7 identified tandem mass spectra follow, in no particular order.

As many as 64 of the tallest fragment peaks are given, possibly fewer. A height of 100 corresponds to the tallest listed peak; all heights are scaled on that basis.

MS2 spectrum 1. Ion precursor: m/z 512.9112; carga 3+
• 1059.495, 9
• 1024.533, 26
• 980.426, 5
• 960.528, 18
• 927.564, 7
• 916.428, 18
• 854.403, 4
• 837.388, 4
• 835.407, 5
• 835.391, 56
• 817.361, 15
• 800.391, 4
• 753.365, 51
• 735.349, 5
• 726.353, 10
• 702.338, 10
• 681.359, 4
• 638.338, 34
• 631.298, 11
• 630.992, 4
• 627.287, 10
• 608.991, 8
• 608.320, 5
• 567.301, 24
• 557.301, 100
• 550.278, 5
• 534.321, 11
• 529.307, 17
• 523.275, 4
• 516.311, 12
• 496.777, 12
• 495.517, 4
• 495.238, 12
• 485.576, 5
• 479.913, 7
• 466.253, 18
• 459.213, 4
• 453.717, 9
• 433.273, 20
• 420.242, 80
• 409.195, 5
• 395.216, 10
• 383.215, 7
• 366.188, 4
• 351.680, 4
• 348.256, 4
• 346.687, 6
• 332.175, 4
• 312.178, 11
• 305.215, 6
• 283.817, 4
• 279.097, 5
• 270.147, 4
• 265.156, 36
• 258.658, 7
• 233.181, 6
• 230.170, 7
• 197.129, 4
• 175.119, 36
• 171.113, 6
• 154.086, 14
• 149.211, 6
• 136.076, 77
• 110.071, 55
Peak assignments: 175.119 [y1]; 312.178 [y2]; 459.213 [y3]; 631.298 [y5]; 702.338 [y6]; 817.361 [y7]; 980.426 [y8]; 420.242 [b1]; 557.301 [b2]; 835.391 [b4]; 453.717 [b5^2+]; 395.216 [y3-64]; 466.253 [y4-64]; 567.301 [y5-64]; 638.338 [y6-64]; 753.365 [y7-64]; 916.428 [y8-64]; 270.147 [b2-18^2+]; 351.680 [b3-18^2+]; 409.195 [b4-18^2+]; 495.238 [b6-18^2+]; 529.307 [a2]; 279.097 [int. YD]; 110.071 [imm(H)]; 136.076 [imm(Y)]; 305.215 [cleaved tag]
What it could be:
1) [+304.2071]-DHYDATAM[+15.9949]HR: 0.99

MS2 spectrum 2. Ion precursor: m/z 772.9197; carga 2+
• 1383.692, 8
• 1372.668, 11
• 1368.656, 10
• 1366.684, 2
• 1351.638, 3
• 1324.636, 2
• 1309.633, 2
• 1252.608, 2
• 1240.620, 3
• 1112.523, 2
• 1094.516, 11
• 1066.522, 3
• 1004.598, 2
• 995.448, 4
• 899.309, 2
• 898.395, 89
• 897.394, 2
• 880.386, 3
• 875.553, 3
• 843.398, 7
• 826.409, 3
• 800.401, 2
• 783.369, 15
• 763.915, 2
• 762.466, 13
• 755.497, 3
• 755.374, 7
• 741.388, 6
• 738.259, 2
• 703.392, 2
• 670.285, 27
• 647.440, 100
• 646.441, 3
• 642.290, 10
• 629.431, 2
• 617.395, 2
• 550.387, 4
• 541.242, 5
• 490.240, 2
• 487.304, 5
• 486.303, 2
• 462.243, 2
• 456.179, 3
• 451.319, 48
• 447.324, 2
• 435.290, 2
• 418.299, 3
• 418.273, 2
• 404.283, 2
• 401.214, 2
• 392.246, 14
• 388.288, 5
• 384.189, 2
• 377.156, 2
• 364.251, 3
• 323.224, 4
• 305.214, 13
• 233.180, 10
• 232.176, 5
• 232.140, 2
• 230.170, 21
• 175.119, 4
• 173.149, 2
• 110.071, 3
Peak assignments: 451.319 [y1]; 550.387 [y2]; 647.440 [y3]; 762.466 [y4]; 875.553 [y5]; 1004.598 [y6]; 392.246 [b1]; 541.242 [b2]; 670.285 [b3]; 783.369 [b4]; 898.395 [b5]; 995.448 [b6]; 1094.516 [b7]; 629.431 [y3-18]; 880.386 [b5-18]; 364.251 [a1]; 642.290 [a3]; 755.374 [a4]; 1066.522 [a7]; 763.915 [precursor-18^2+]; 305.214 [cleaved tag]
What it could be:
1) [+304.2071]-SC[+45.9877]EIDPVK[+304.2071]: 0.90

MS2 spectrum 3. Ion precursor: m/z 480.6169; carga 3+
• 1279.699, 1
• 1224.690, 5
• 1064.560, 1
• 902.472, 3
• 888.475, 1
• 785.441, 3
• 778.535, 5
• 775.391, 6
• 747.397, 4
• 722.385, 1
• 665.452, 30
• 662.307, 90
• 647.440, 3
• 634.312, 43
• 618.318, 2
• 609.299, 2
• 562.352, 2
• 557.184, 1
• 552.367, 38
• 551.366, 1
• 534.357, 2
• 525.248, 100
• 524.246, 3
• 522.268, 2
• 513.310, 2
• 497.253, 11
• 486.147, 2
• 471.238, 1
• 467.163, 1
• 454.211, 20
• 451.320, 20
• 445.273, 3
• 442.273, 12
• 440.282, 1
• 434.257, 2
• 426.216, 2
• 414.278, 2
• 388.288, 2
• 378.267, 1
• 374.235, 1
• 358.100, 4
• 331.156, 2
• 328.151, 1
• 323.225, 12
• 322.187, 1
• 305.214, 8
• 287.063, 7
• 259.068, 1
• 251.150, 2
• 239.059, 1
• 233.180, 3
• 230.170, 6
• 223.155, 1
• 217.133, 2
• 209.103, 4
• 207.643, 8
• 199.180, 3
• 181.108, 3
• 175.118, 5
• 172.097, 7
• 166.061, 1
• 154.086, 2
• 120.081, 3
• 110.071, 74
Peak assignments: 451.320 [y1]; 552.367 [y2]; 665.452 [y3]; 778.535 [y4]; 454.211 [b1]; 525.248 [b2]; 662.307 [b3]; 775.391 [b4]; 888.475 [b5]; 534.357 [y2-18]; 647.440 [y3-18]; 426.216 [a1]; 497.253 [a2]; 634.312 [a3]; 747.397 [a4]; 181.108 [int. AH-28]; 209.103 [int. AH]; 223.155 [int. HI-28]; 251.150 [int. HI]; 322.187 [int. AHI]; 110.071 [imm(H)]; 305.214 [cleaved tag]
What it could be:
1) [+304.2071]-C[+45.9877]AHILTK[+304.2071]: 0.90

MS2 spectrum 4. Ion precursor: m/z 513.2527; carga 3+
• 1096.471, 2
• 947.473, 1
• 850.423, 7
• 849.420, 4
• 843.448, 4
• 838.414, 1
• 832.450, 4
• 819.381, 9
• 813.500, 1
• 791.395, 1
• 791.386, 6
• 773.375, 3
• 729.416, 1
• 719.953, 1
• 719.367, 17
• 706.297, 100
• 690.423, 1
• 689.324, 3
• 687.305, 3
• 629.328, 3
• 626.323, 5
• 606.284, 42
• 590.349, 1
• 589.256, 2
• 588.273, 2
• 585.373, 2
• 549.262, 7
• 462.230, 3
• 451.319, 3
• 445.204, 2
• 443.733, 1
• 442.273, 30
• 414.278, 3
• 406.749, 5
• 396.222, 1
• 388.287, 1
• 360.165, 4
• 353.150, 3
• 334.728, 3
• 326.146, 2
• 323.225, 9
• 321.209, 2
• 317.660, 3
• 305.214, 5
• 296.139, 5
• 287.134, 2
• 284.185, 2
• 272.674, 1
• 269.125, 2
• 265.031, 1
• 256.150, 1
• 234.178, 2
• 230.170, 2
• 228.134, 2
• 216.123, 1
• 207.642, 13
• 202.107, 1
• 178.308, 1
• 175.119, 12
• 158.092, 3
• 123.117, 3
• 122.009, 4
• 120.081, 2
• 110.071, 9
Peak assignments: 175.119 [y1]; 462.230 [y4]; 549.262 [y5]; 606.284 [y6]; 719.367 [y7]; 832.450 [y8]; 947.473 [y9]; 1096.471 [y10]; 442.273 [b1]; 296.139 [b2^2+]; 706.297 [b3]; 819.381 [b4]; 158.092 [y1-17]; 287.134 [y2-17]; 445.204 [y4-17]; 588.273 [y6-18]; 589.256 [y6-17]; 414.278 [a1]; 791.386 [a4]; 265.031 [int. C[+45.9877]D]; 110.071 [imm(H)]; 305.214 [cleaved tag]
What it could be:
1) [+304.2071]-HC[+45.9877]DLLGSTGER: 0.90

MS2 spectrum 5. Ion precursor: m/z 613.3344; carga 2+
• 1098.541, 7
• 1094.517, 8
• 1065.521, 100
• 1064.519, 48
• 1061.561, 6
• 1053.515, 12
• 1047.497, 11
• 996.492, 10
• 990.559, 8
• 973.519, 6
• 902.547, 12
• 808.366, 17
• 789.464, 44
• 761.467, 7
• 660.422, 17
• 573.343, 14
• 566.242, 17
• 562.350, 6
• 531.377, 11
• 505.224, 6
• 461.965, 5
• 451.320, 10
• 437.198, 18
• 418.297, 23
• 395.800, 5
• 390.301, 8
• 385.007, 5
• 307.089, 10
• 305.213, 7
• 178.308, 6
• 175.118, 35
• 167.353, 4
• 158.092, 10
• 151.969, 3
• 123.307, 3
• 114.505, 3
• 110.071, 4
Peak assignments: 175.118 [y1]; 437.198 [y3]; 566.242 [y4]; 808.366 [y6]; 418.297 [b1]; 531.377 [b2]; 660.422 [b3]; 789.464 [b4]; 902.547 [b5]; 158.092 [y1-17]; 307.089 [y2-17]; 390.301 [a1]; 761.467 [a4]; 305.213 [cleaved tag]
What it could be:
1) [+304.2071]-IIEEIC[+45.9877]R: 0.90

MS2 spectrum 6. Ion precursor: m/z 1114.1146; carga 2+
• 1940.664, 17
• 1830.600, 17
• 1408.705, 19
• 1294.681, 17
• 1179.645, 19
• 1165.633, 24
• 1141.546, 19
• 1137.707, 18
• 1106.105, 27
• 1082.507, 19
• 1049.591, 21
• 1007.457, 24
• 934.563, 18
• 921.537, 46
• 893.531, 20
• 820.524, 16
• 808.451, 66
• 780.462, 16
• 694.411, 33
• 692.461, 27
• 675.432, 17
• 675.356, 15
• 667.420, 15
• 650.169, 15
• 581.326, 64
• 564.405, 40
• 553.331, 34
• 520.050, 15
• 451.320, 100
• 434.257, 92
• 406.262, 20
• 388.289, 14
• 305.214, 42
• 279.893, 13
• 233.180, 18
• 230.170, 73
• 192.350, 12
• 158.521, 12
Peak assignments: 451.320 [y1]; 564.405 [y2]; 692.461 [y3]; 820.524 [y4]; 934.563 [y5]; 434.257 [b1]; 581.326 [b2]; 694.411 [b3]; 808.451 [b4]; 921.537 [b5]; 1049.591 [b6]; 675.432 [y3-17]; 406.262 [a1]; 553.331 [a2]; 780.462 [a4]; 305.214 [cleaved tag]
What it could be:
1) [+304.2071]-EFLNLQDENQQLK[+304.2071]: 0.99

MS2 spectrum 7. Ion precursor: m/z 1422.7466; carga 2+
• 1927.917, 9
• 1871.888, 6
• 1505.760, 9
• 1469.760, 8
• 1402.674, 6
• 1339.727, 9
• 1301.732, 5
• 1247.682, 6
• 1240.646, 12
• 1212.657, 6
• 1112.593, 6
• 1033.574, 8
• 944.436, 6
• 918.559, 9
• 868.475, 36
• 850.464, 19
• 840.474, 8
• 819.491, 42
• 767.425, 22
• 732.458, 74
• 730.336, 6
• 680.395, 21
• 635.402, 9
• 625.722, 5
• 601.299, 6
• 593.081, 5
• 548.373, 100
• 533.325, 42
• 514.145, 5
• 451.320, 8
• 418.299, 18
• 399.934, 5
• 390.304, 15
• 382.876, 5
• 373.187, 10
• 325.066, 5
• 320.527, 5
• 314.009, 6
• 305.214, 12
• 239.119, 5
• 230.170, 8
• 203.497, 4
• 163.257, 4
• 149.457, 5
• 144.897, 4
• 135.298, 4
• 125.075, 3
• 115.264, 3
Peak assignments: 451.320 [y1]; 548.373 [y2]; 635.402 [y3]; 732.458 [y4]; 819.491 [y5]; 918.559 [y6]; 1033.574 [y7]; 1247.682 [y9]; 1505.760 [y11]; 418.299 [b1]; 533.325 [b2]; 680.395 [b3]; 767.425 [b4]; 868.475 [b5]; 1112.593 [b7]; 1240.646 [b8]; 1339.727 [b9]; 850.464 [b5-18]; 390.304 [a1]; 840.474 [a5]; 1212.657 [a8]; 373.187 [int. PFQ]; 601.299 [int. PFQVE]; 730.336 [int. PFQVEE]; 305.214 [cleaved tag]
What it could be:
1) [+304.2071]-IDFSTPFQVEEVDDVSPSPK[+304.2071]: 0.99

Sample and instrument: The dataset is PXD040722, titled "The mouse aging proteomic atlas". Species of origin: Mus musculus. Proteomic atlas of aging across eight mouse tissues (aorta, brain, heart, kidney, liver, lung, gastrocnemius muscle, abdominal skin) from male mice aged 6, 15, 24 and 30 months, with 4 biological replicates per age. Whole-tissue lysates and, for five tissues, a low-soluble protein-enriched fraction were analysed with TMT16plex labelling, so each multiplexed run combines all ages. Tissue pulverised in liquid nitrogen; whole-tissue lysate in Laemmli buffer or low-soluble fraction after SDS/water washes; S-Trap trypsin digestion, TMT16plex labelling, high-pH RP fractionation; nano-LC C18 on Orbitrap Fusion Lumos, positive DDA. The sample was digested using trypsin. Run on Orbitrap Fusion Lumos.